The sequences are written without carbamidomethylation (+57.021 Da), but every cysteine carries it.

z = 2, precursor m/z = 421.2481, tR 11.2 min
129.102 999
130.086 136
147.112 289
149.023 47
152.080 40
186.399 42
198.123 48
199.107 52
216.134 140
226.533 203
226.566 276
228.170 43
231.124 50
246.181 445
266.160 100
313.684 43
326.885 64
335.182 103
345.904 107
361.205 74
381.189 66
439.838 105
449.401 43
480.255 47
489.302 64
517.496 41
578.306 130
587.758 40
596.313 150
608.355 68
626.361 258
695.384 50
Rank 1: SKHKDVK [99%]
Calculated monoisotopic mass: 840.4818 Da
Share of listed intensity explained: 76%
Cleavages seen: 5 of 6
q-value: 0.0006
Neutral mass: 840.482 Da
Residues whose order the peaks leave open: S1-K2
Matched peaks:
m/z 129.10: y1-H2O
m/z 130.09: y1-NH3
m/z 147.11: y1
m/z 198.12: b2-H2O
m/z 199.11: b2-NH3
m/z 216.13: b2
m/z 228.17: y2-H2O
m/z 246.18: y2
m/z 266.16: internal KH
m/z 313.68: y5^2
m/z 335.18: b3-H2O
m/z 361.21: y3
m/z 381.19: internal HKD
m/z 480.26: internal HKDV
m/z 489.30: y4
m/z 578.31: b5-H2O
m/z 596.31: b5
m/z 608.36: y5-H2O
m/z 626.36: y5
m/z 695.38: b6

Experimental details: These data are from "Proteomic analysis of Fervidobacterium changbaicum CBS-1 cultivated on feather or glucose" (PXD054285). Organism(s): Fervidobacterium changbaicum. Sample conditions: strain: CBS-1; genome: CP026721. The digesting enzyme was trypsin. What were the spectra measured on? Orbitrap Exploris 480.